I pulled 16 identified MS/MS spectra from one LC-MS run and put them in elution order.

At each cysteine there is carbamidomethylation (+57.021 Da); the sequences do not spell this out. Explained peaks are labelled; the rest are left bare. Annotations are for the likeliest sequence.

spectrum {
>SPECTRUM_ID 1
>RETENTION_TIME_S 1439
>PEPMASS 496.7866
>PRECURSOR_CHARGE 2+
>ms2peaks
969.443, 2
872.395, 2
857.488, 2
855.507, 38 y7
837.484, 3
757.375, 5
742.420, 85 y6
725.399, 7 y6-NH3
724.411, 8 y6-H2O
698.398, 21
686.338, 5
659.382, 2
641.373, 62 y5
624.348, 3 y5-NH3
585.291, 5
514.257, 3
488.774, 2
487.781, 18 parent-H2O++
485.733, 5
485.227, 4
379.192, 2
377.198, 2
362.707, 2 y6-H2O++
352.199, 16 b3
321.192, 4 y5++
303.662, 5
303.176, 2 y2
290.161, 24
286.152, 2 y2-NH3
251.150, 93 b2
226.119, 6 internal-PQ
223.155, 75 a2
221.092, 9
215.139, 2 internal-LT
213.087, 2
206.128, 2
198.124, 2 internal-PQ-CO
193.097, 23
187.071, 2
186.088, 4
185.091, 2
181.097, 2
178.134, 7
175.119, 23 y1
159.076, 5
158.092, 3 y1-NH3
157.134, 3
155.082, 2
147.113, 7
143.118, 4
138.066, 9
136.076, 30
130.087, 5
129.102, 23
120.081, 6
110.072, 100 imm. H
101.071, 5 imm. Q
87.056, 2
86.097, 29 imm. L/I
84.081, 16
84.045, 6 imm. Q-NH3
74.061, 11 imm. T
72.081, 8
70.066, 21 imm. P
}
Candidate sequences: {"HLTPQLQR": "very strong, 99%"}

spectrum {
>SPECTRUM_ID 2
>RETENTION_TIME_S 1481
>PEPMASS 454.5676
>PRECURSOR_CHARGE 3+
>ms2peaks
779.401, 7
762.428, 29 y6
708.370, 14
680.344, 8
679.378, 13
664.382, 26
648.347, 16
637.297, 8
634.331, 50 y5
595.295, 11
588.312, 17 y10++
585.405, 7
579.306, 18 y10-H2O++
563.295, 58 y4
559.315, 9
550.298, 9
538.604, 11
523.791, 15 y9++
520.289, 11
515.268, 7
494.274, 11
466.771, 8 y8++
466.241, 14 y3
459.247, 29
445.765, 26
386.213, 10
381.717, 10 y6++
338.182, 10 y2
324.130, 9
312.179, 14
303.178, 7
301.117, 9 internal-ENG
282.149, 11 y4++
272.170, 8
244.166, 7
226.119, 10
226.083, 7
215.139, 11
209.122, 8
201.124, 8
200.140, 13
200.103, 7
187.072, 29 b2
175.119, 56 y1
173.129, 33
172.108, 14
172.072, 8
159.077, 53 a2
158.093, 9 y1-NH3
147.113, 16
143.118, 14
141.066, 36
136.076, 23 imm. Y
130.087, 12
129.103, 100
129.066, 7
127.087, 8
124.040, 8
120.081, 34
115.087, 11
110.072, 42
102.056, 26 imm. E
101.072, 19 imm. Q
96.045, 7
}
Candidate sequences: {"GEENGLKAPQYR": "very strong, 99%"}

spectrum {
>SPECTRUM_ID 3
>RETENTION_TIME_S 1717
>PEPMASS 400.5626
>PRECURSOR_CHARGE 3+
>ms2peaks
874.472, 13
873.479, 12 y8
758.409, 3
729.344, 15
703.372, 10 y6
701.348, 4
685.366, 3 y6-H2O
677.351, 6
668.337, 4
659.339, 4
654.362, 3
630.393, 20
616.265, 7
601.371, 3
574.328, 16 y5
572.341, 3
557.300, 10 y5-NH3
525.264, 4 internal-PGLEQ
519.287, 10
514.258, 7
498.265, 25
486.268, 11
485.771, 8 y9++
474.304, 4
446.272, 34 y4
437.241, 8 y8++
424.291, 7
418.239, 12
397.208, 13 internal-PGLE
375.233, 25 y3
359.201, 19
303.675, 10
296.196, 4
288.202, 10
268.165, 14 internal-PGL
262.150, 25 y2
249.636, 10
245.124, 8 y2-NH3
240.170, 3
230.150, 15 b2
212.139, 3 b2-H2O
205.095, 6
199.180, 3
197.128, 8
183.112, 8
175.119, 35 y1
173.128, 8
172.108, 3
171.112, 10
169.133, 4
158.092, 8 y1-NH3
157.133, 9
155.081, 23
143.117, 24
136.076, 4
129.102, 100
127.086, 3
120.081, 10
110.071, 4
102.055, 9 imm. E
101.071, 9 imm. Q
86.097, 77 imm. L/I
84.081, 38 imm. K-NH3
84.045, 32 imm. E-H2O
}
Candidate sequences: {"TKPGLEQAISR": "very strong, 99%"}

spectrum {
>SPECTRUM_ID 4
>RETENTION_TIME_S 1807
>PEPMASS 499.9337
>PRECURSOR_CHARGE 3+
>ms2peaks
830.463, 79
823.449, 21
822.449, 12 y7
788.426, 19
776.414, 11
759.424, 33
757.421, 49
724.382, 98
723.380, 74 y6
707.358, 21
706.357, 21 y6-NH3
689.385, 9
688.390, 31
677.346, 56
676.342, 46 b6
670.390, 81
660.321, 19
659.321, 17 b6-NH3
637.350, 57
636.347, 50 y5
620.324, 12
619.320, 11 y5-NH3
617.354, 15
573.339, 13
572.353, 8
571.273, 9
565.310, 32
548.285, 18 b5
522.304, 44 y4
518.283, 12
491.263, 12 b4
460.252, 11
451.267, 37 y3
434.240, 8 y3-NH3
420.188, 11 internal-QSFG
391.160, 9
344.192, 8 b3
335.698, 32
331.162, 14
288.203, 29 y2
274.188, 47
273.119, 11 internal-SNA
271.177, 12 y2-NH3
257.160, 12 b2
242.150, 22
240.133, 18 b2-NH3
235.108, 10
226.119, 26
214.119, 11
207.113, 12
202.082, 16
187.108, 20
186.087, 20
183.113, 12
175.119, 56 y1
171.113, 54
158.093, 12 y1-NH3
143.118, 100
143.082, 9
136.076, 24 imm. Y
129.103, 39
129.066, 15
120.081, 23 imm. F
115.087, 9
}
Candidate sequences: {"KQSFGQVSNAYIR": "very strong, 99%"}
Likely co-fragmented peptide: AVAAAVEELK (2+, m/z 500.79): 171.113: b2 | 242.150: b3 | 518.283: y4 | 617.354: y5 | 688.390: y6 | 759.424: y7 | 830.463: y8

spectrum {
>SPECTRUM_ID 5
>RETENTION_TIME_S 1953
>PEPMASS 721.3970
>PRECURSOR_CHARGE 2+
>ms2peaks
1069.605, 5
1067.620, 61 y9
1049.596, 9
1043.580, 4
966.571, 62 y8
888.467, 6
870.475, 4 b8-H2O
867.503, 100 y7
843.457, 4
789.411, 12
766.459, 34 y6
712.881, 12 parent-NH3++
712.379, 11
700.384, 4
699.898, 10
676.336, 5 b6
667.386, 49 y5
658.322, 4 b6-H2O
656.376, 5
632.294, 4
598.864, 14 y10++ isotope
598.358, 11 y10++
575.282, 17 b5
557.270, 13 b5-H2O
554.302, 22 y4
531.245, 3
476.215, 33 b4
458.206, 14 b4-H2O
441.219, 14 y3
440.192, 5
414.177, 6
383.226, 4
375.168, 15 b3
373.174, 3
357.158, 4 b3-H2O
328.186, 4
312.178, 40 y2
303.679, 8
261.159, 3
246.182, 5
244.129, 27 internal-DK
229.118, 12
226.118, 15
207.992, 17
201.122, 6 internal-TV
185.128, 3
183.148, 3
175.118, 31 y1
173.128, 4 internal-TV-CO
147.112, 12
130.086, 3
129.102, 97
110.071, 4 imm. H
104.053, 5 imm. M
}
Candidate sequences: {"MDKTVTVLIEHR": "very strong, 99%"}

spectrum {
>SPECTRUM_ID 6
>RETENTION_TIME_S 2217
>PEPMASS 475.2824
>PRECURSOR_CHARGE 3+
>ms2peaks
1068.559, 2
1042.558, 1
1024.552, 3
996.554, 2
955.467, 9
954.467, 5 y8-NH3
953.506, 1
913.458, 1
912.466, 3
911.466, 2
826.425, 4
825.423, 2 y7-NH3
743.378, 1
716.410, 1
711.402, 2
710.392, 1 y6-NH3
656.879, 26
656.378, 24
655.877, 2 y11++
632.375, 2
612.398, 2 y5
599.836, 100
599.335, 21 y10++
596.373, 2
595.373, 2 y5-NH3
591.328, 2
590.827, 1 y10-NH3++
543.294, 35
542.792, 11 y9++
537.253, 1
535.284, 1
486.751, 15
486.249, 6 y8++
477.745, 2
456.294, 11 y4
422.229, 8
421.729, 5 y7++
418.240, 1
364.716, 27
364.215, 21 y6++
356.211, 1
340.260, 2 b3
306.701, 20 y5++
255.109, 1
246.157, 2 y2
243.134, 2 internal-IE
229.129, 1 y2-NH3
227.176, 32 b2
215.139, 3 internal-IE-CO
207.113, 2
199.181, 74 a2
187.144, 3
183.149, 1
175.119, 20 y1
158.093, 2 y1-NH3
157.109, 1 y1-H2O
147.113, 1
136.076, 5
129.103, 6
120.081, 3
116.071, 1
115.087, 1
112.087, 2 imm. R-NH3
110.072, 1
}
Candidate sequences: {"LLLIEDDRPIAR": "very strong, 99%"}

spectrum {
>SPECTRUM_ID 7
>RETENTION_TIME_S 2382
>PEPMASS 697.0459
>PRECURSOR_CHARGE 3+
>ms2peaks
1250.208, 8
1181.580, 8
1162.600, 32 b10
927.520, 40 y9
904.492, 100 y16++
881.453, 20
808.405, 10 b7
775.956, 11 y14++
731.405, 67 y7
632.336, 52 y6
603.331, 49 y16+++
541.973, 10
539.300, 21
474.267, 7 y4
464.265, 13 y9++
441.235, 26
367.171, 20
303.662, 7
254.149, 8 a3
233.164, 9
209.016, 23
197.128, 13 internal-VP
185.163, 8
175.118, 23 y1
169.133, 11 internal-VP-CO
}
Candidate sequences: {"(-17.03)-QAVPCLRPEKPVVGTGIER": "strong, 90%"}

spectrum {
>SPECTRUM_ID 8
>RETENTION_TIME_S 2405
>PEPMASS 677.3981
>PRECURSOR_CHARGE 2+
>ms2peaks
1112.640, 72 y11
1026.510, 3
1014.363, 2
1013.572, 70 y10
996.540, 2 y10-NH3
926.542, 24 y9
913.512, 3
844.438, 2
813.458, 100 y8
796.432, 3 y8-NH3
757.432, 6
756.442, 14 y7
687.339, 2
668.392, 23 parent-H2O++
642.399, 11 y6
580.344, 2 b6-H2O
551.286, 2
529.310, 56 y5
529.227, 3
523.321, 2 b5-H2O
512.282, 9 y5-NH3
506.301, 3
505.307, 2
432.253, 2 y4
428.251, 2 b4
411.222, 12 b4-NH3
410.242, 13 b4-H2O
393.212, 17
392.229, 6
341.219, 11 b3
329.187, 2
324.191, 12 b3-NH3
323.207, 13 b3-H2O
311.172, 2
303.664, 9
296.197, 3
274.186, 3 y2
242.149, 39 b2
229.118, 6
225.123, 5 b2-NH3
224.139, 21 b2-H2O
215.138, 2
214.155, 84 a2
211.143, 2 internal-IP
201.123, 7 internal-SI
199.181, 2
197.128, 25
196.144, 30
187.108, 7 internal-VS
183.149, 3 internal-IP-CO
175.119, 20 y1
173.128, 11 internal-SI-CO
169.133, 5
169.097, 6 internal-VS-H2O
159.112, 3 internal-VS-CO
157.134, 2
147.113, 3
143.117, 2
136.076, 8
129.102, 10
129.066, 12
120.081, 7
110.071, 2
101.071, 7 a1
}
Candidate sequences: {"QIVSIGNIPSAVR": "very strong, 99%"}

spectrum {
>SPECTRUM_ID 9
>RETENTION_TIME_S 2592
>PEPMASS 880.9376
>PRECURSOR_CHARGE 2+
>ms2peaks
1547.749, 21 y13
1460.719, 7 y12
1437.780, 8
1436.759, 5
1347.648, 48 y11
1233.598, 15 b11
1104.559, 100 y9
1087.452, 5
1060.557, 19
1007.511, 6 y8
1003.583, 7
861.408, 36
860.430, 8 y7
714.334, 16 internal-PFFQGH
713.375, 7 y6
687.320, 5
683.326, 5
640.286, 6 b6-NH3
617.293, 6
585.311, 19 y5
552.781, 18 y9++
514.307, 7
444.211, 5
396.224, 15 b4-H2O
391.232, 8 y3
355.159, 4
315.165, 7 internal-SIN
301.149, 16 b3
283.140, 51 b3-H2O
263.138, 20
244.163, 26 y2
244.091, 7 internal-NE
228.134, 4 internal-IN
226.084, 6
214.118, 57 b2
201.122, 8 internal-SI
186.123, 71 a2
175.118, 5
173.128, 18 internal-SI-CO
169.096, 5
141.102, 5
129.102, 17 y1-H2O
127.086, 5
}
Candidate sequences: {"NVSINEPFFQGHFPK": "very strong, 99%"}

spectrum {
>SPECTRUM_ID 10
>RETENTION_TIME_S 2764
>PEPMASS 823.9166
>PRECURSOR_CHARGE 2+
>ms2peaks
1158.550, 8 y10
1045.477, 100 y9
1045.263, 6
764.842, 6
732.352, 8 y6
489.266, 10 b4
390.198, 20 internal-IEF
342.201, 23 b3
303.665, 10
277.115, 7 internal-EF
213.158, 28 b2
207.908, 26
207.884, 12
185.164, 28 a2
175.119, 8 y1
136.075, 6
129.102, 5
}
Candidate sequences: {"VIEFLPTDDDVVER": "strong, 90%"}

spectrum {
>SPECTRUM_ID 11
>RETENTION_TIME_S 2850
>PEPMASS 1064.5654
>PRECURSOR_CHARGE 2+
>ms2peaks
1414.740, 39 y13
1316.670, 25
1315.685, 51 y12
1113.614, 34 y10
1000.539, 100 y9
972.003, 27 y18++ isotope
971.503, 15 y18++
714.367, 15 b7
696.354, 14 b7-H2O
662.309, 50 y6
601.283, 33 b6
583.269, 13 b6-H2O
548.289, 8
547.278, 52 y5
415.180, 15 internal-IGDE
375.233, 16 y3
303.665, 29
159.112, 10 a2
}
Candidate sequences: {"SVIGDEIVSDIPLKDGDSLR": "strong, 90%"}

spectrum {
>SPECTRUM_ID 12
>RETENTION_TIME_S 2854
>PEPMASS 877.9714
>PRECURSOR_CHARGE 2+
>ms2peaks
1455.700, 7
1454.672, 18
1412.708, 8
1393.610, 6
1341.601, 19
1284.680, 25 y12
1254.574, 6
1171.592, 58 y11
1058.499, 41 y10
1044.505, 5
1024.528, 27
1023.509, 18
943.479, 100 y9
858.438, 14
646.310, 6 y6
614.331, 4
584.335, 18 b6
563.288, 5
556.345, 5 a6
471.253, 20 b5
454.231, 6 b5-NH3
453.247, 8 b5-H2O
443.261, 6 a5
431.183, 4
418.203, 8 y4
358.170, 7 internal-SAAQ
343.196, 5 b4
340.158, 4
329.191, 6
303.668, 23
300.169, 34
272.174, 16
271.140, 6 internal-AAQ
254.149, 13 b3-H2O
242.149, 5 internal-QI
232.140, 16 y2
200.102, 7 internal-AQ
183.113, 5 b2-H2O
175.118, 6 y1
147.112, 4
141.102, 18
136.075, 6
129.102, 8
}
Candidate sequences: {"LSAAQIIDPTVLDADGR": "very strong, 99%"}

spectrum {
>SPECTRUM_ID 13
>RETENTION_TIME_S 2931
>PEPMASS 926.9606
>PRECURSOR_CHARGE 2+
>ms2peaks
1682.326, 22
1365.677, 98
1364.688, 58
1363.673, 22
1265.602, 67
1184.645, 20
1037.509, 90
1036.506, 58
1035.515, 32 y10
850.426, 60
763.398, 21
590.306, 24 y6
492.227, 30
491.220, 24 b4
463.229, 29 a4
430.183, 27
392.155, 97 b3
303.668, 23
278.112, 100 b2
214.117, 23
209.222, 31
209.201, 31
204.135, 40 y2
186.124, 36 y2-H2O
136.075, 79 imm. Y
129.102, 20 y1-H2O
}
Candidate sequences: {"YNNVVDIWSATSEAVGK": "strong, 90%"}

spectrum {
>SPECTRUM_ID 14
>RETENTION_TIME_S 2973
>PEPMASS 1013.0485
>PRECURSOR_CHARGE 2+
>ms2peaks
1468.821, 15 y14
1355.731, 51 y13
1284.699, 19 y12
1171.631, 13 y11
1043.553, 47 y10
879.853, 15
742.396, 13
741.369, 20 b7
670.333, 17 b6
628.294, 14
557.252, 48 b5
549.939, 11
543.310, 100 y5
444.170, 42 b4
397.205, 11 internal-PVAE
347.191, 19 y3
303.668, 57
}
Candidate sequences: {"DAQELIALQASLTQPVAEK": "strong, 90%"}

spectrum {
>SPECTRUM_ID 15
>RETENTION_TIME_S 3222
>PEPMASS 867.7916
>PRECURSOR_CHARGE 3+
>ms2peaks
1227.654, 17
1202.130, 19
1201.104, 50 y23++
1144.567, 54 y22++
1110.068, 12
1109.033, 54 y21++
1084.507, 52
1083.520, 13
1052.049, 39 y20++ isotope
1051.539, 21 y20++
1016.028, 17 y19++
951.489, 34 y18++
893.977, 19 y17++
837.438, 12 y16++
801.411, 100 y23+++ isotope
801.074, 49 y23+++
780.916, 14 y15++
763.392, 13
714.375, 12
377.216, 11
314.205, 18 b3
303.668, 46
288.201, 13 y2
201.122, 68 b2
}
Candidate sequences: {"TVLADAEDLLKQAASSTGDRAAELR": "strong, 90%"}

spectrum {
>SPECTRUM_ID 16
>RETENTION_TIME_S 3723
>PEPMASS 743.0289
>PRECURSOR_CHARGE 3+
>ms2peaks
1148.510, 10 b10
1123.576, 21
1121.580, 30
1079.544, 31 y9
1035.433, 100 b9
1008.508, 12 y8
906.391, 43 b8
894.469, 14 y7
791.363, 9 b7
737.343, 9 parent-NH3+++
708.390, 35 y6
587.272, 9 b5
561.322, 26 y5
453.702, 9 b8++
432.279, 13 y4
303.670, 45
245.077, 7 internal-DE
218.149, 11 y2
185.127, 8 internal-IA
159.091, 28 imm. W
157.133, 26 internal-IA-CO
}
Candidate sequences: {"TAREEGFDEIANWFETLAK": "very strong, 99%"}

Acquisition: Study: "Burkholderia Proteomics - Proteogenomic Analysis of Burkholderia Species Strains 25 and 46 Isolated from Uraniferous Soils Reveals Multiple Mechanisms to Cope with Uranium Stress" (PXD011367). The biological material was derived from Burkholderia sp. H5.7(2011). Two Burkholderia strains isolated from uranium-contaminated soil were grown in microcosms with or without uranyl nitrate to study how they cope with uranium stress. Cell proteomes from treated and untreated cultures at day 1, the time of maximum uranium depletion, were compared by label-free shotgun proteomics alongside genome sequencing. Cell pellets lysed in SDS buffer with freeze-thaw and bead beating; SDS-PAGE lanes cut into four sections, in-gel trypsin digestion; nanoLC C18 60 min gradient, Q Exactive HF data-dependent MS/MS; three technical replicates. Recorded for this sample: strain: SRS-46; genome: SAMN08567954; material: cells; treatment: uranyl nitrate; dose: 1000 µM uranium; time: 1 day; medium: 4 M medium with 0.04% yeast extract. Peptides were generated by digestion with trypsin.